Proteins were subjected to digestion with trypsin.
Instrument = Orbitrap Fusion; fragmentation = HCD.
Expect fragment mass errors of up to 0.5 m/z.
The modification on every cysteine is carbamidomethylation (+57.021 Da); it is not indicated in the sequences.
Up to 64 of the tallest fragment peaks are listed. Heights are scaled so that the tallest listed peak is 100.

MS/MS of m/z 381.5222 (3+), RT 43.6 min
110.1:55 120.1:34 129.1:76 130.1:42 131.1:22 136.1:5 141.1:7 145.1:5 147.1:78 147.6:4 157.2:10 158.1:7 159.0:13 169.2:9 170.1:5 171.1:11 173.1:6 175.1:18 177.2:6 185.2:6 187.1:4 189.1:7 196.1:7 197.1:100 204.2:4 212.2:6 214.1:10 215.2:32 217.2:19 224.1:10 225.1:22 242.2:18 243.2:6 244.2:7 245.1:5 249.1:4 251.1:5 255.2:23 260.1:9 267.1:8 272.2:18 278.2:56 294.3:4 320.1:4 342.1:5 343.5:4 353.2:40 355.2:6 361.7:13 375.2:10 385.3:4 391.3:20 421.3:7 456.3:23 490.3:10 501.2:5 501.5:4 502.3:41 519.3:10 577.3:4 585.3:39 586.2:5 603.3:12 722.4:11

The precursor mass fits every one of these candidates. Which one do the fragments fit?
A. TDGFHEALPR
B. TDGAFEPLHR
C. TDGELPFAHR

Option: A; peptide: TDGFHEALPR. b and y ion matches: 9 for A, 2 for B and 2 for C.

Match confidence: 99%
Labelled peaks: {"imm H": 110.1, "y5": 585.3, "imm F": 120.1, "y2-NH3": 255.2, "y4": 456.3, "b2": 217.2, "y2": 272.2, "y1": 175.1, "y6++": 361.7, "y6": 722.4, "y1-H2O": 157.2, "a2": 189.1, "b4": 421.3, "y5 iso1": 586.2, "y3": 385.3}